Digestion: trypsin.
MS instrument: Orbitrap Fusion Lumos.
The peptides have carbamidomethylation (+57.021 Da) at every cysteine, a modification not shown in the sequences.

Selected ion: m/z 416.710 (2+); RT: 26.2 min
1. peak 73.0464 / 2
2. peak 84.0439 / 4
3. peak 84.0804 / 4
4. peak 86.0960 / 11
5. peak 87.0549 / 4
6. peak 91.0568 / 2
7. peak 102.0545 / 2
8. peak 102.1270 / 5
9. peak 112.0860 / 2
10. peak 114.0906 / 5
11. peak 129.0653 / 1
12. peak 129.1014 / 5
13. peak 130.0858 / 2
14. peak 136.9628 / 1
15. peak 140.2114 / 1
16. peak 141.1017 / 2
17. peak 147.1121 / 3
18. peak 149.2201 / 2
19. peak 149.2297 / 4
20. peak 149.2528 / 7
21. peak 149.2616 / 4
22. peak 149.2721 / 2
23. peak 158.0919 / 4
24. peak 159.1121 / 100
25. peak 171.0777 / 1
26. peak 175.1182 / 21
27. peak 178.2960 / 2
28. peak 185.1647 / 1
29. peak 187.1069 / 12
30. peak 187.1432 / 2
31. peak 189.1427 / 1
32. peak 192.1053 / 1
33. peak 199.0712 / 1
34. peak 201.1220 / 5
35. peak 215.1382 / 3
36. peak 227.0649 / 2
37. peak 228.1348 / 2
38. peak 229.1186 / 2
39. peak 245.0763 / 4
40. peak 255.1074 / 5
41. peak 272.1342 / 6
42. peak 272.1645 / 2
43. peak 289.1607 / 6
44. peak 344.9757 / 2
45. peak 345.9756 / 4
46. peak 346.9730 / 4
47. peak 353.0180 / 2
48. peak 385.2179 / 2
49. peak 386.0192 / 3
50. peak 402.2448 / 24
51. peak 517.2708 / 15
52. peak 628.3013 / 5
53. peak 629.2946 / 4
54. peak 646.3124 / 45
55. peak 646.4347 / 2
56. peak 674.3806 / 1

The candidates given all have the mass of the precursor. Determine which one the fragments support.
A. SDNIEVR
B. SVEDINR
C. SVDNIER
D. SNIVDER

Option B: SVEDINR.

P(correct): 0.99
Fragment matches: [(175.1182, "y1"), (289.1607, "y2"), (402.2448, "y3"), (517.2708, "y4"), (646.3124, "y5"), (187.1069, "b2"), (158.0919, "y1-NH3"), (272.1342, "y2-NH3"), (385.2179, "y3-NH3"), (628.3013, "y5-H2O"), (159.1121, "a2"), (201.1220, "int. VE-CO"), (227.0649, "int. ED-H2O"), (228.1348, "int. IN"), (229.1186, "int. VE"), (245.0763, "int. ED"), (84.0439, "imm. E-H2O"), (86.0960, "imm. L/I"), (87.0549, "imm. N"), (102.0545, "imm. E"), (112.0860, "imm. R-NH3")]